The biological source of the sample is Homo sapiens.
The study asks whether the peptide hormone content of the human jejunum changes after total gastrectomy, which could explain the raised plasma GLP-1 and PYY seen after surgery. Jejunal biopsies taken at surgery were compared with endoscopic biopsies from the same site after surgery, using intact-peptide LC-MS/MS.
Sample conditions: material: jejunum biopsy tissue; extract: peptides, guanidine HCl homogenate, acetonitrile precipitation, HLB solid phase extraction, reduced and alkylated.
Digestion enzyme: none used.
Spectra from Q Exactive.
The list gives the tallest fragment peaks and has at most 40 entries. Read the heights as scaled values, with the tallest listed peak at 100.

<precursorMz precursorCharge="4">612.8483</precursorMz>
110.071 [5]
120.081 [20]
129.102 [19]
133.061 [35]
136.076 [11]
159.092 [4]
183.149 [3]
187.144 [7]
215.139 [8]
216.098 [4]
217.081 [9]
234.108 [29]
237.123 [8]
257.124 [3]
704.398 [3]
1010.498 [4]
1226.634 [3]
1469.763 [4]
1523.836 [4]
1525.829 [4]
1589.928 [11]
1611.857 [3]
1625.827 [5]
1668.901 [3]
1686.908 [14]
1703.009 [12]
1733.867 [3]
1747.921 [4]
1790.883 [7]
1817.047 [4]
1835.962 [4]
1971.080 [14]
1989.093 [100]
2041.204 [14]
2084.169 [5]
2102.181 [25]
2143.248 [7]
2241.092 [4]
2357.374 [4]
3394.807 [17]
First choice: KLVTTFKNIKSVTELNGDIITN (90%)
Mods: none
Molecular formula: C109H186N28O35
Error: +0.2 ppm
Bond coverage: 7 of 21
Protein's organism: Homo sapiens
Peak annotations:
1989.09 → b18
133.06 → y1
234.11 → y2
2102.18 → b19
120.08 → imm(F)
1971.08 → b18-H2O
1703.01 → b15
1589.93 → b14
217.08 → y2-NH3
215.14 → IT internal
187.14 → IT-CO internal
2084.17 → b19-H2O
1817.05 → b16
216.10 → y2-H2O